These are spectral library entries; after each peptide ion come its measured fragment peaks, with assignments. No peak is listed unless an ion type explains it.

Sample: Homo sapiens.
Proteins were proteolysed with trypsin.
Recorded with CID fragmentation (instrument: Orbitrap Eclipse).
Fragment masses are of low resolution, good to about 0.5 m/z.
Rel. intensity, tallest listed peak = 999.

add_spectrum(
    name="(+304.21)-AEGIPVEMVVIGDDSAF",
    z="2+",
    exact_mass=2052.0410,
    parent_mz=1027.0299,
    mz_values=np.array([562.3,611.2,675.3,676.4,724.3,823.4,871.5,1000.4,1131.5,1230.6,1231.6,1329.6,1330.7,1378.6,1379.6,1442.7,1443.7]),
    intensity_values=np.array([101,439,631,108,351,232,154,159,135,267,149,408,127,594,252,999,400]),
    label=["b3","y6","b4","b4 13C","y7","y8","b6","b7","b8","b9","b9 13C","b10","b10 13C","y13","y13 13C","b11","b11 13C"]
)
Reliability: 99%

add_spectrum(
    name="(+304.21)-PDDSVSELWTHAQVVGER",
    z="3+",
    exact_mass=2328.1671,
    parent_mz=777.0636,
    mz_values=np.array([361.2,448.4,460.3,498.9,517.3,559.3,574.3,592.0,632.3,633.4,648.5,667.5,687.4,688.5,701.4,717.7,719.4,720.2,756.6,758.4,759.5,786.6,818.5,822.1,849.7,886.1,895.5,896.5,935.6,985.2,996.5,997.5,1016.5,1034.5,1035.5,1078.3,1147.6,1148.6,1182.6,1183.6,1333.7,1334.7,1416.7,1434.7]),
    intensity_values=np.array([167,320,199,408,219,226,140,328,376,159,384,265,582,192,179,158,275,135,401,973,502,145,388,559,360,515,931,363,526,504,999,410,130,703,210,510,817,321,526,331,173,143,127,156]),
    label=["y3","y8 2+","y4","y9 2+","b2","y5","b8 2+","y10 2+","b3","b3 13C","y11 2+","b9 2+","y6","y6 13C","b4-H2O","b10 2+","b4","b4 13C","y13 2+","y7","y7 13C","b11 2+","b5","b12 2+","y15 2+","b13 2+","y8","y8 13C","b14 2+","b15 2+","y9","y9 13C","b7-H2O","b7","b7 13C","b17 2+","b8","b8 13C","y10","y10 13C","b9","b9 13C","b10-H2O","b10"]
)
Reliability: 99%